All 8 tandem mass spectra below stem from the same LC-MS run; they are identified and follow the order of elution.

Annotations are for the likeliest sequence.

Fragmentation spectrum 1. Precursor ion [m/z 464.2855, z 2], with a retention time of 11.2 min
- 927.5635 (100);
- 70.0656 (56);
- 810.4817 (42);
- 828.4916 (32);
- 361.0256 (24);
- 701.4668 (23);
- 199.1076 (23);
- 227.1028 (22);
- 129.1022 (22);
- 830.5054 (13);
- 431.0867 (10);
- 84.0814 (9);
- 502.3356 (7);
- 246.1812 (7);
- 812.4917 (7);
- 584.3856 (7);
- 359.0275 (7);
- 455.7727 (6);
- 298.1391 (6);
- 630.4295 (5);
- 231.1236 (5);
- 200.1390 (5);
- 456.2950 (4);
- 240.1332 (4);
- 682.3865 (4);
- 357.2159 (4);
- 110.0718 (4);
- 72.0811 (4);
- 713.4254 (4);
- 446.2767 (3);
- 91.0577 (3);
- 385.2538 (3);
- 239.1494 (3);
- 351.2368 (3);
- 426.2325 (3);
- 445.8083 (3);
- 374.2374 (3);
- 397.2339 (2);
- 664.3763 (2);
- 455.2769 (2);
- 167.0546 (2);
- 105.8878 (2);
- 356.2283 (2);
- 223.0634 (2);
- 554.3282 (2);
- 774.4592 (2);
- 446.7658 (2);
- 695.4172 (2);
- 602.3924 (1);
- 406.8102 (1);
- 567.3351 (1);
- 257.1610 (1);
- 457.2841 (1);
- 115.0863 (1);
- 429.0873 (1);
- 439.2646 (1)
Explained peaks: y2 at 246.1812, y3 at 374.2374, y4 at 502.3356, y5 at 630.4295, y6 at 701.4668, y6^2 at 351.2368, y7 at 830.5054, b2 at 227.1028, b3 at 298.1391, b4 at 426.2325, b5 at 554.3282, b6 at 682.3865, b7 at 810.4817, y3-H2O at 356.2283, y3-NH3 at 357.2159, y7-H2O at 812.4917, b6-H2O at 664.3763, b7-NH3^2 at 397.2339, a2 at 199.1076, parent-H2O^2 at 455.2769, parent-NH3^2 at 455.7727, parent at 927.5635, int AK at 200.1390, int KQ at 257.1610, int KKQ at 385.2538, int AKKQ at 456.2950, Imm-P at 70.0656, Imm-V at 72.0811, Imm-K-NH3 at 84.0814
Best match: PEAKKQKV
How sure: very strong, 99%
Molecular formula: C41H74N12O12
Calculated monoisotopic mass: 926.5549 Da
From protein: Nucleolin (NCL, P19338)
Order not fixed by the main ion series: none

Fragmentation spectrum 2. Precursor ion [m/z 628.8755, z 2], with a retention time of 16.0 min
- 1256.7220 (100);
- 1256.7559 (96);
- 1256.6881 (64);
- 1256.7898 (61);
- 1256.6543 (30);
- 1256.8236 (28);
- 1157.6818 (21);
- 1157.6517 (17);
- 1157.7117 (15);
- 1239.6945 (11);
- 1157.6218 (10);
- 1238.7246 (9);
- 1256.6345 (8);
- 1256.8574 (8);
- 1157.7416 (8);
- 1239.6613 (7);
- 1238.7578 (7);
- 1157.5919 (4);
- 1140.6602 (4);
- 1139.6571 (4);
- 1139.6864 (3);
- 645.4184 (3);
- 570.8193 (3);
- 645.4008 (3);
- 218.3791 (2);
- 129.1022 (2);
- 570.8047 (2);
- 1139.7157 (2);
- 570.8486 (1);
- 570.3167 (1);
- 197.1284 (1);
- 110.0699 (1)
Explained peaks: y5 at 645.4184, y10 at 1157.6818, b2 at 197.1284, b10 at 1139.6571, y10-NH3 at 1140.6602, y10-NH3^2 at 570.8193
Best match: VPTKADKRRSV
How sure: strong, 90%
Molecular formula: C53H97N19O16
Calculated monoisotopic mass: 1255.7361 Da
From protein: Mast/stem cell growth factor receptor Kit (KIT, P10721)
Order not fixed by the main ion series: T3-D6, K7-S10

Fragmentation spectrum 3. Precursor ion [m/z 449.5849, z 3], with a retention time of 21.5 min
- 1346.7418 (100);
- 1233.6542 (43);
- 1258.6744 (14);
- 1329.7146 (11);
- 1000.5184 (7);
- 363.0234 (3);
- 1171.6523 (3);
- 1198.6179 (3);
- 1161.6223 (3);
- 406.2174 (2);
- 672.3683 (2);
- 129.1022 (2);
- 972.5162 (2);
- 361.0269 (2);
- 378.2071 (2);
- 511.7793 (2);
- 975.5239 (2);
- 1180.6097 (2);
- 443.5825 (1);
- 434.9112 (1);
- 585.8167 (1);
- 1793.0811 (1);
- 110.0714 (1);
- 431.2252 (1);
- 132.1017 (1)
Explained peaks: y1 at 132.1017, y6 at 672.3683, y9^2 at 511.7793, b8^2 at 431.2252, y7-NH3^2 at 406.2174, y10-NH3 at 1161.6223, y11-NH3 at 1258.6744, b9-NH3 at 1000.5184, b11-NH3 at 1198.6179, parent-H2O^3 at 443.5825, parent at 1346.7418, Imm-H at 110.0714
Best match: APRGHRGERPTL
How sure: strong, 90%
Molecular formula: C56H95N23O16
Calculated monoisotopic mass: 1345.7327 Da
From protein: [F-actin]-monooxygenase MICAL3 (MICAL3, Q7RTP6)
Order not fixed by the main ion series: A1-R3, G4-R6, G7-E8, R9-T11

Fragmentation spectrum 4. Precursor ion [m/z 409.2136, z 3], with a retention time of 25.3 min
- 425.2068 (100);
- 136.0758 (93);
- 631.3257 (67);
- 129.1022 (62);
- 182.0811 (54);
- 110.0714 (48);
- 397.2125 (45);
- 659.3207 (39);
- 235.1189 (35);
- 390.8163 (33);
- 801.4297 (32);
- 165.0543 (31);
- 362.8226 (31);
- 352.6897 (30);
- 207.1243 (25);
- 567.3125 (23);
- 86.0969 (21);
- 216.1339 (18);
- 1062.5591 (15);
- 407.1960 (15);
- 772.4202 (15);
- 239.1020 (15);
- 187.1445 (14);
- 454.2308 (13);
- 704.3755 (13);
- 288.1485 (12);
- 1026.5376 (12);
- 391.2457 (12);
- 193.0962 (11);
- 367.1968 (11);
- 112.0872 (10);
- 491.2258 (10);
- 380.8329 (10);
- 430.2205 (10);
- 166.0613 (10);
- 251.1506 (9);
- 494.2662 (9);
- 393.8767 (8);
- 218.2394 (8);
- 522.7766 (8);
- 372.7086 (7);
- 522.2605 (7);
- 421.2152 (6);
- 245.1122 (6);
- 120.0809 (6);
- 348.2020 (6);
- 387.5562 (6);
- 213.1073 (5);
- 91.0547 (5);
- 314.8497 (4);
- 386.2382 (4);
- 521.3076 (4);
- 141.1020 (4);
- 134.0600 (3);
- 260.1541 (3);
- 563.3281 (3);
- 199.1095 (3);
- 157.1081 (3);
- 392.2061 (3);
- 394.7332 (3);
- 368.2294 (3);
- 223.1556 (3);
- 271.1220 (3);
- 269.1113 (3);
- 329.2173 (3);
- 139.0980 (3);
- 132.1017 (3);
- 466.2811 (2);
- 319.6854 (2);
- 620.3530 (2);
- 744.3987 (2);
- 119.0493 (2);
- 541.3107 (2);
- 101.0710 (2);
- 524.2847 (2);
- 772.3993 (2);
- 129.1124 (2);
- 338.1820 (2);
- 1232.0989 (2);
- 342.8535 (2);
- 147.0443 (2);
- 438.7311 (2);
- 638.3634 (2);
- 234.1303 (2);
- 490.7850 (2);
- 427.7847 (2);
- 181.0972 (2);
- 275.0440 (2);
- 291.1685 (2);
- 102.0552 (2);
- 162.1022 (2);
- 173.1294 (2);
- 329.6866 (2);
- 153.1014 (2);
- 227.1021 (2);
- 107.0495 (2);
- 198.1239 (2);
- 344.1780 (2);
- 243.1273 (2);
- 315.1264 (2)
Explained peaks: y1 at 182.0811, y2 at 239.1020, y3 at 367.1968, y4 at 454.2308, y5 at 567.3125, y6 at 704.3755, y6^2 at 352.6897, y7 at 801.4297, b2 at 288.1485, b3 at 425.2068, b3^2 at 213.1073, b4 at 522.2605, b5 at 659.3207, b6 at 772.3993, b7^2 at 430.2205, b8^2 at 494.2662, b9^2 at 522.7766, y6-NH3^2 at 344.1780, y7-H2O^2 at 392.2061, b2-NH3 at 271.1220, b3-H2O at 407.1960, b7-H2O^2 at 421.2152, b9-H2O at 1026.5376, a1 at 129.1124, a2 at 260.1541, a3 at 397.2125, a5 at 631.3257, int SK-H2O at 198.1239, int HP-CO at 207.1243, int SK at 216.1339, int HL-CO at 223.1556, int HP at 235.1189, int HL at 251.1506, int LSK at 329.2173, int HLS at 338.1820, int PHL at 348.2020, int LSKG at 386.2382, int PHLSK at 563.3281, int PHLSKG at 620.3530, Imm-L/I at 86.0969, Imm-H at 110.0714, Imm-R-NH3 at 112.0872, Imm-Y at 136.0758
Best match: RMHPHLSKGY
How sure: very strong, 99%
Molecular formula: C54H84N18O13S
Calculated monoisotopic mass: 1224.6186 Da
From protein: RNA-binding protein with serine-rich domain 1 (RNPS1, Q15287)
Order not fixed by the main ion series: R1-M2

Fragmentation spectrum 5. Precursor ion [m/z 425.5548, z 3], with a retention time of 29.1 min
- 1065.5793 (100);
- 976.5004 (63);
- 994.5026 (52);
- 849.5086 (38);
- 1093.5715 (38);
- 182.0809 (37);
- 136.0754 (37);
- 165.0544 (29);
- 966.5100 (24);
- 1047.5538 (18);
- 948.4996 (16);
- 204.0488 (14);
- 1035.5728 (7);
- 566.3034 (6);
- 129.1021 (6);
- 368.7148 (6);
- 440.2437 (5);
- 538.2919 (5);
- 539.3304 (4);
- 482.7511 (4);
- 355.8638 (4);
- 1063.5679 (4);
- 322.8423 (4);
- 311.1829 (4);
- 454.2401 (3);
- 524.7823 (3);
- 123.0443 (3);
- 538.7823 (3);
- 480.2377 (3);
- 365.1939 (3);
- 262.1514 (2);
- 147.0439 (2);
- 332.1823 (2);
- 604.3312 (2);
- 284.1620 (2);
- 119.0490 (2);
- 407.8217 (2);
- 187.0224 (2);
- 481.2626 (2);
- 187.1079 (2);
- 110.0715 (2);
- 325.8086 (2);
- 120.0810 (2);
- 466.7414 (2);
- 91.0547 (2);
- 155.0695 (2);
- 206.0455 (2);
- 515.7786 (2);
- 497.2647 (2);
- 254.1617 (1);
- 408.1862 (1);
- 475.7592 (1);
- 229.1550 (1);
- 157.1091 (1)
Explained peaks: y1 at 182.0809, b7^2 at 454.2401, b8 at 994.5026, b9 at 1093.5715, b8-H2O at 976.5004, b9-H2O^2 at 538.2919, b9-NH3^2 at 538.7823, a8 at 966.5100, a9 at 1065.5793, int SV at 187.1079, Imm-Y at 136.0754
Best match: RSRKESYSVY
How sure: strong, 90%
Molecular formula: C55H87N17O18
Calculated monoisotopic mass: 1273.6415 Da
Order not fixed by the main ion series: R1-Y7

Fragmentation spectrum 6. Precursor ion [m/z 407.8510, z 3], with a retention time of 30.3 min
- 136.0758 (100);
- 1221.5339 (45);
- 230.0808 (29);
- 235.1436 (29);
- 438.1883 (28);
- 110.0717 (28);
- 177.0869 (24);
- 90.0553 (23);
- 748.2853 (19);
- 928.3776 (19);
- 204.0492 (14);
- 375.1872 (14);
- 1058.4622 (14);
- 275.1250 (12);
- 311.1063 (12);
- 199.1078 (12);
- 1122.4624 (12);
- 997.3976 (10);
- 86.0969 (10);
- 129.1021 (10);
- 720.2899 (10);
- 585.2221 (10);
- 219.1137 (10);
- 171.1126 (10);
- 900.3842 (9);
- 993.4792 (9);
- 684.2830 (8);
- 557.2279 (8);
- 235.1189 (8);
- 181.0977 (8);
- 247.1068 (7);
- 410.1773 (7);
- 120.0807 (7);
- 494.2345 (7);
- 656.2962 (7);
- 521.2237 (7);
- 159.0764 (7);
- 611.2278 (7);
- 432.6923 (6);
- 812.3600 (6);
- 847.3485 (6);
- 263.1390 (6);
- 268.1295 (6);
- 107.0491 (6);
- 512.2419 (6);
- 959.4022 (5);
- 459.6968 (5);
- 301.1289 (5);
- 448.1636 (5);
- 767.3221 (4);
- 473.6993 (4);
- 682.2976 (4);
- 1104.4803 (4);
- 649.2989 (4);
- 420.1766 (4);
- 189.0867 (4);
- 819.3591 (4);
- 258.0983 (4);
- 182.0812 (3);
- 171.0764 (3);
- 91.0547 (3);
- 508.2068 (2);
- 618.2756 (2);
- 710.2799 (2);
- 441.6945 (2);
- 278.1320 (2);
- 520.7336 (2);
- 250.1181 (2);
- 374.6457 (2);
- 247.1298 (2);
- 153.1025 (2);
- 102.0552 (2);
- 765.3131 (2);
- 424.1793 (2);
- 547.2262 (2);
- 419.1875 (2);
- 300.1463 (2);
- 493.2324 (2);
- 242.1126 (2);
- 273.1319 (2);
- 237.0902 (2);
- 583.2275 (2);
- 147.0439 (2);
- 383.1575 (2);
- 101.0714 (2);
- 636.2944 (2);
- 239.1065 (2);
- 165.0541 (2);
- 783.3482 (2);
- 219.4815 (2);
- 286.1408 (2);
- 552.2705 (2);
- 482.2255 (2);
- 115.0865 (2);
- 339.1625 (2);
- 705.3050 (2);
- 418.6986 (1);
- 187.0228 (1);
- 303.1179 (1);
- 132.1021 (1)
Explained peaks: y1 at 90.0553, y2 at 177.0869, y3 at 278.1320, y4 at 375.1872, y5 at 512.2419, y6 at 649.2989, y7 at 812.3600, y8 at 959.4022, y9 at 1122.4624, b2 at 263.1390, b3 at 410.1773, b6 at 847.3485, b6^2 at 424.1793, y2-H2O at 159.0764, y5-H2O at 494.2345, y9-CH4SO at 1058.4622, b6-CH4SO at 783.3482, a2 at 235.1436, a6 at 819.3591, parent at 1221.5339, int PTS-H2O at 268.1295, int PTS at 286.1408, int YHH at 438.1883, int M(+15.99)YH at 448.1636, int M(+15.99)YHH at 585.2221, int YM(+15.99)YH at 611.2278, Imm-H at 110.0717, Imm-Y at 136.0758
Best match: VYM(+15.99)YHHPTSA
How sure: very strong, 99%
Molecular formula: C55H76N14O16S
Calculated monoisotopic mass: 1220.5284 Da
From protein: Plexin domain-containing protein 2 (PLXDC2, Q6UX71)
Order not fixed by the main ion series: none

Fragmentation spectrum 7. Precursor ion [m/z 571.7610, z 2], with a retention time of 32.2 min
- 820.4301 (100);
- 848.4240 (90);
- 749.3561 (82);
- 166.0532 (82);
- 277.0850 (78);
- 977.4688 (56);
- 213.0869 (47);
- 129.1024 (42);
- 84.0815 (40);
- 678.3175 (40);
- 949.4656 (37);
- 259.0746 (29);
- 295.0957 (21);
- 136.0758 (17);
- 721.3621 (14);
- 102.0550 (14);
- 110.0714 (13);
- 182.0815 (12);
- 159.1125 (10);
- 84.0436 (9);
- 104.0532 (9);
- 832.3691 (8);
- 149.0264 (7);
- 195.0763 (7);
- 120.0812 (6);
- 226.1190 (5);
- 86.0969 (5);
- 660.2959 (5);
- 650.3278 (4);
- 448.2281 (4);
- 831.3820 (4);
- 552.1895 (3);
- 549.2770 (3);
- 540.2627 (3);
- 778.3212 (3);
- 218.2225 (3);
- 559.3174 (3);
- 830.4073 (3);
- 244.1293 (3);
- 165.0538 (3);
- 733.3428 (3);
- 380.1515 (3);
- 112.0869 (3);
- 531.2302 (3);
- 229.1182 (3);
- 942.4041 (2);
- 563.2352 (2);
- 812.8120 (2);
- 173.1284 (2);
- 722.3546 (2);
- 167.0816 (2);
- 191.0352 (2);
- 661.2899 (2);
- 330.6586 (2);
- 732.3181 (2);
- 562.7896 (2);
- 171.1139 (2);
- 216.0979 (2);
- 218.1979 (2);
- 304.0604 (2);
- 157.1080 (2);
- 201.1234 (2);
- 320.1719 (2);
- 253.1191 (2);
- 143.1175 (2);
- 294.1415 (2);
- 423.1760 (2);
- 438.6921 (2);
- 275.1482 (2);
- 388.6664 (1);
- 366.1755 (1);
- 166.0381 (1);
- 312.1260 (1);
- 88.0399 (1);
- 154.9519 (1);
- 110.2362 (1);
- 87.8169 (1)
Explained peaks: y1 at 166.0532, y2 at 295.0957, b2 at 320.1719, b3 at 448.2281, b4 at 549.2770, b5 at 678.3175, b6 at 749.3561, b7 at 848.4240, b8 at 977.4688, y2-H2O at 277.0850, b5-NH3 at 661.2899, b5-H2O^2 at 330.6586, b6-H2O^2 at 366.1755, b7-H2O at 830.4073, a5 at 650.3278, a6 at 721.3621, a7 at 820.4301, a8 at 949.4656, int AV-CO at 143.1175, int AV at 171.1139, int VE-CO at 201.1234, int VE at 229.1182, Imm-E-H2O at 84.0436, Imm-E at 102.0550, Imm-M at 104.0532, Imm-R-NH3 at 112.0869, Imm-Y at 136.0758
Best match: RYQTEAVEM(+15.99)
How sure: very strong, 99%
Molecular formula: C47H75N13O18S
Calculated monoisotopic mass: 1141.5074 Da
From protein: N-acylglucosamine 2-epimerase (RENBP, P51606)
Order not fixed by the main ion series: R1-Y2

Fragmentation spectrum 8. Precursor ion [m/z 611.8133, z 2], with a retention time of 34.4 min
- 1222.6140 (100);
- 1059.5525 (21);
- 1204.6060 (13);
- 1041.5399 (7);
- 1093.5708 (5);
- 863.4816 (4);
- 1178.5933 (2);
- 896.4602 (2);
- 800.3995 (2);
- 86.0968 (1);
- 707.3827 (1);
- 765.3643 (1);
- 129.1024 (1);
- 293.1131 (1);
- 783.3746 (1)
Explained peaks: y5 at 707.3827, y6 at 863.4816, y8 at 1093.5708, b6 at 800.3995, b8 at 1041.5399, y2-NH3 at 293.1131, b6-NH3 at 783.3746, b7-NH3 at 896.4602, parent at 1222.6140, Imm-L/I at 86.0968
Best match: ETERQRLQY
How sure: strong, 90%
Molecular formula: C51H83N17O18
Calculated monoisotopic mass: 1221.6102 Da
From protein: Protein phosphatase 1H (PPM1H, Q9ULR3)
Order not fixed by the main ion series: T2-E3, Q5-R6, L7-Q8

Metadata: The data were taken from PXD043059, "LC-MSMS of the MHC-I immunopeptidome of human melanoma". Sample origin: Homo sapiens. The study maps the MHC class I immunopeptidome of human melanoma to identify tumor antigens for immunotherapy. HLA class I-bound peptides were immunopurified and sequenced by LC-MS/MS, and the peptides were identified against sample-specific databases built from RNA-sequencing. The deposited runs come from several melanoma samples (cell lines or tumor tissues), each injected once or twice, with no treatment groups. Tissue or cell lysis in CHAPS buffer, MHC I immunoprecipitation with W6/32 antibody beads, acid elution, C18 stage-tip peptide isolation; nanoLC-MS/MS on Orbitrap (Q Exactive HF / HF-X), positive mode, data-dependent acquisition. The sample: extract: MHC class I immunoprecipitated peptides. Was there a digestion step? No, the peptides were measured without protease treatment.